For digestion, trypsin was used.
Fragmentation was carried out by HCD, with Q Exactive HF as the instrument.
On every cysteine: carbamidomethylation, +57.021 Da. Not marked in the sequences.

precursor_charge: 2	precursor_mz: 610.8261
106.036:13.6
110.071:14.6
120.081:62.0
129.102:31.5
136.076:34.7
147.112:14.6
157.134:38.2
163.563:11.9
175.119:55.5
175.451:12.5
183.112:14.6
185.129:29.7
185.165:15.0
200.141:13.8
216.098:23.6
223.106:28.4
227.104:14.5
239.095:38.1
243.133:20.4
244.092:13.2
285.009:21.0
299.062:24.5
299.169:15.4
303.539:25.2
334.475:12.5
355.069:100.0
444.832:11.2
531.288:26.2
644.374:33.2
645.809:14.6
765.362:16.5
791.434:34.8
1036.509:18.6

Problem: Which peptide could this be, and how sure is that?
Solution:
- ALNMFLEINR [99%]

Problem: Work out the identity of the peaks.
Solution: 120.081: immonium F, 175.119: y_1, 157.134: a_2, 791.434: y_6, 644.374: y_5, 185.129: b_2, 531.288: y_4, 1036.509: y_8, 299.169: b_3

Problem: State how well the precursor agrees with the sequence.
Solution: theoretical_mz=610.8264; error=-0.6 ppm.